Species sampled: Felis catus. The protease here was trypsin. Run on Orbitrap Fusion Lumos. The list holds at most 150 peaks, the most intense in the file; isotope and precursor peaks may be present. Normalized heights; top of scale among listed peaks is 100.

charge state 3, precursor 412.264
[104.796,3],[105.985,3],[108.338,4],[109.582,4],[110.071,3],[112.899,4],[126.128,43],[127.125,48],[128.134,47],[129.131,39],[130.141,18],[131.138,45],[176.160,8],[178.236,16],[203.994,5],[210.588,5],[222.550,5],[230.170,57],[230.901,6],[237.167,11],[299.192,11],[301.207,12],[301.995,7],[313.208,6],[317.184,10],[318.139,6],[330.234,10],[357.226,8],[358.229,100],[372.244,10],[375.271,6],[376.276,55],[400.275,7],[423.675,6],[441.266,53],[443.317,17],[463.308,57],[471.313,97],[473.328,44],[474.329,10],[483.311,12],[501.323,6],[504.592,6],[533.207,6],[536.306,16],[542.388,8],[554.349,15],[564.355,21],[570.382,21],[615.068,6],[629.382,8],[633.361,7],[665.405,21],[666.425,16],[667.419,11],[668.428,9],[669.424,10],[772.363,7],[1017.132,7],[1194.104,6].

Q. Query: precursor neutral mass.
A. That works out to 1233.770 Da: (m/z − 1.00728) × 3.

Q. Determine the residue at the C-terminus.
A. That is lysine (K).

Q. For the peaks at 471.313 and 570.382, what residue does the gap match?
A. The peaks are 99.069 apart, matching valine (V) with residue mass 99.068.

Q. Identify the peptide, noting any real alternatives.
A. [TMT6plex]-QLVTTSK[TMT6plex]
Estimated confidence: near certain, 99%

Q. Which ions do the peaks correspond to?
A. y1 +K[TMT6plex] 376.276, y2 +S 463.308, y3 +T 564.355, y4 +T 665.405, b1 +[TMT6plex]-Q 358.229, b2 +L 471.313, b3 +V 570.382, a1 330.234, a2 443.317, a3 542.388, tag ion 230.170, reporter 126.128, reporter 127.125, reporter 128.134, reporter 129.131, reporter 130.141, reporter 131.138

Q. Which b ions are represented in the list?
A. b1, b2 and b3.

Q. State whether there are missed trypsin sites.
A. Missed cleavages: none.